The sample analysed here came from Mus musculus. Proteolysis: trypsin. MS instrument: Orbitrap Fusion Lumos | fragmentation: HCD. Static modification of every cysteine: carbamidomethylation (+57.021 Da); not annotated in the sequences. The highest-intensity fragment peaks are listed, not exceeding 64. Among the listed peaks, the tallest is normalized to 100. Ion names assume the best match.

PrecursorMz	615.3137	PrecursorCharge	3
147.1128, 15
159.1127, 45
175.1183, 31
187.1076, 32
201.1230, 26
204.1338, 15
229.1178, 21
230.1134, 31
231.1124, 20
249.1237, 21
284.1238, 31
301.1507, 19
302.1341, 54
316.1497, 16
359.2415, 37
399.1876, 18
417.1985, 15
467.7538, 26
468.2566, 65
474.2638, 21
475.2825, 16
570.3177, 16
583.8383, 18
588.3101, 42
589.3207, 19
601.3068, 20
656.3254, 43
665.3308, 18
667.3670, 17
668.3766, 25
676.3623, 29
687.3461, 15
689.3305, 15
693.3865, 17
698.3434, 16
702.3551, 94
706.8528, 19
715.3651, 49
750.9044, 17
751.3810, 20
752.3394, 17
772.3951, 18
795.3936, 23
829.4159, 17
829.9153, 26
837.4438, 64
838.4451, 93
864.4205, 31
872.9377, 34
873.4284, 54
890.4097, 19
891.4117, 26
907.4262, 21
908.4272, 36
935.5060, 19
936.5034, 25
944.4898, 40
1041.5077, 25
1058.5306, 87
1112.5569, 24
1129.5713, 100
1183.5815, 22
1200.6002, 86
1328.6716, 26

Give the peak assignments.
y1 +R at 175.1183 | y3 +AL at 359.2415 | y4 +D at 474.2638 | y5 +N at 588.3101 | y6 +N at 702.3551 | y7 +K(+114.04) at 944.4898 | y8 +N at 1058.5306 | y9 +A at 1129.5713 | y10 +A at 1200.6002 | y11 +Q at 1328.6716 | y14^2 +DLT at 829.4159 | y15^2 +S at 872.9377 | b2 +VS at 187.1076 | b3 +D at 302.1341 | b7 at 715.3651 | y8-NH3 at 1041.5077 | y9-NH3 at 1112.5569 | y10-NH3 at 1183.5815 | y11-NH3^2 at 656.3254 | y12-NH3^2 at 706.8528 | y15-NH3^2 at 864.4205 | b3-H2O at 284.1238 | b7-NH3 at 698.3434 | a2 at 159.1127 | DL-CO internal at 201.1230 | DL internal at 229.1178 | TQ internal at 230.1134 | TQA internal at 301.1507 | SDL internal at 316.1497 | SDLT internal at 417.1985 | y14^2 M+1 at 829.9153

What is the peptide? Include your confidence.
1) VSDLTQAANK(+114.04)NNDALR (0.99)

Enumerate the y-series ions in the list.
y1, y3, y4, y5, y6, y7, y8, y9, y10, y11, y14 and y15.

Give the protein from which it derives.
Desmin (Des, P31001), residues 299 to 314.